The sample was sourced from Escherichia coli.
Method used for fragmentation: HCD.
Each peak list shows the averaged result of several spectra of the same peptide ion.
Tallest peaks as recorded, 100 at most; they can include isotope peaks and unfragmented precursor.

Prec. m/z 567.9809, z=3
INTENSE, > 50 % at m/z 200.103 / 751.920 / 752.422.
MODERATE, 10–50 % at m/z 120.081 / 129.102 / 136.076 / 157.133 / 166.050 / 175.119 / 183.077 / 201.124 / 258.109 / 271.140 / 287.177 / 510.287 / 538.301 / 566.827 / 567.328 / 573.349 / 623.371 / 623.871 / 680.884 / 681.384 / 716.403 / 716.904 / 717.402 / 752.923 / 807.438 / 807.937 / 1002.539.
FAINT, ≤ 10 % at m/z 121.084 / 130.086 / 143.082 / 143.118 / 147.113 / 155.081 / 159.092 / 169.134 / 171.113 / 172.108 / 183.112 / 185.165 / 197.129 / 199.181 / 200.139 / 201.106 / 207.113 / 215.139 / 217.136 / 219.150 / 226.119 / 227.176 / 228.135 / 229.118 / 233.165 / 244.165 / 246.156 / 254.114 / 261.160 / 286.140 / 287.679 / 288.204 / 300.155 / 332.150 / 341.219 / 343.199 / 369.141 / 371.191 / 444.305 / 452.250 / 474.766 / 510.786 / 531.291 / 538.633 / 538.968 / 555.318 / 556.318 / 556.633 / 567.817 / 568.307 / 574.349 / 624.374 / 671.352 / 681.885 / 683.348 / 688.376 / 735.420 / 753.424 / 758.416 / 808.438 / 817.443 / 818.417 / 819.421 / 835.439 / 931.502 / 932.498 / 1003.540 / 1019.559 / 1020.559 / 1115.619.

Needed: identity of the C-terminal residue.
That is arginine (R).

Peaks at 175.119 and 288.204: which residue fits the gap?
It works out to 113.085, which fits leucine or isoleucine (L/I) (residue mass 113.084).

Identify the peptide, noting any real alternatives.
AQAADILALFDERLR
Assignment confidence: 0.99

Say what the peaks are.
y(1)+ 175.119, y(2)+ 288.204, y(3)+ 444.305, y(4)+ 573.349, y(4)++ 287.177, y(5)+ 688.376, y(6)+ 835.439, y(7)++ 474.766, y(8)+ 1019.559, y(8)++ 510.287, y(10)++ 623.371, y(11)++ 680.884, y(12)++ 716.403, y(13)++ 751.920, b(2)+ 200.103, b(3)+ 271.140, y(4)-NH3+ 556.318, y(5)-NH3+ 671.352, y(6)-NH3+ 818.417, y(7)-NH3+ 931.502, y(8)-NH3+ 1002.539, y(9)-NH3+ 1115.619, y(14)-NH3++ 807.438, b(2)-NH3+ 183.077, b(3)-NH3+ 254.114, a(2)+ 172.108, int. AA 143.082, int. IL-CO 199.181, int. DI-CO 201.124, int. IL 227.176, int. DI 229.118, int. LF-CO 233.165, int. AAD 258.109, int. LF 261.160, int. ADI 300.155, int. AADI 371.191, imm(F) 120.081, imm(F) isotope 121.084, b(2)+ isotope 201.106, y(4)++ isotope 287.679, y(8)++ isotope 510.786, y(4)+ isotope 574.349, y(10)++ isotope 623.871, y(10)++ 2nd isotope 624.374, y(11)++ isotope 681.384, y(11)++ 2nd isotope 681.885, y(12)++ isotope 716.904, y(12)++ 2nd isotope 717.402, y(13)++ isotope 752.422, y(13)++ 2nd isotope 752.923, y(13)++ 3rd isotope 753.424, y(14)-NH3++ isotope 807.937, y(14)-NH3++ 2nd isotope 808.438, y(6)-NH3+ isotope 819.421, y(7)-NH3+ isotope 932.498, y(8)-NH3+ isotope 1003.540, y(8)+ isotope 1020.559

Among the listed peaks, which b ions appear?
b2 and b3.

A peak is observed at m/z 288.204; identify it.
m/z 288.204, ion y(2)+, the last 2 residues (LR), charge 1+.